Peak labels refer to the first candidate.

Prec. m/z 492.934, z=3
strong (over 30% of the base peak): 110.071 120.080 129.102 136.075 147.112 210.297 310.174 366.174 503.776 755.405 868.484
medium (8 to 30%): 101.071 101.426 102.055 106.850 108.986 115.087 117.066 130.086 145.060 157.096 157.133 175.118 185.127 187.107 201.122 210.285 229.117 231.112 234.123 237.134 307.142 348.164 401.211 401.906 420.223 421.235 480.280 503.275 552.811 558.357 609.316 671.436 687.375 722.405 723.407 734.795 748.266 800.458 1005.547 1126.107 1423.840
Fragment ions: 147.112: y1 +K | 310.174: y2 +Y | 755.405: y6 | 868.484: y7 +L | 1005.547: y8 +H | 503.275: y8²⁺ | 552.811: y9²⁺ +V | 145.060: b2 +SG | 129.102: y1-H2O | 130.086: y1-NH3 | 420.223: y3-H2O | 117.066: a2 | 157.096: int. GV | 201.122: int. VE-CO | 229.117: int. VE | 237.134: int. VH | 348.164: int. EVH-H2O | 366.174: int. EVH | 101.071: Q immonium | 102.055: E immonium | 110.071: H immonium | 120.080: F immonium | 136.075: Y immonium | 503.776: y8²⁺+i
Candidate peptides:
#1 SGVEVHLGFLQYK (prob. 99%)
PTMs: none
Molecular formula: C69H105N17O19
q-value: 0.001
Precursor neutral mass: 1475.780 Da
Residues whose order the peaks leave open: S1-G2, V3-E4, G8-Q11

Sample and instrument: In terms of species, the sample is from Actinia fragacea. Proteome survey of the sea anemone Actinia fragacea, comparing the venomous nematocyst extract with four tissues (acrorhagi, tentacles, mesenteric filaments, column) and mucus secretion. Nematocysts were isolated from pooled tentacles of specimen batches, and tissues and mucus were dissected from three specimens, to catalogue toxins, antimicrobial peptides and other bioactive proteins. Recorded for this sample: extract: SDT buffer protein extract, trypsin digest. Digest: trypsin. The instrument was Q Exactive HF.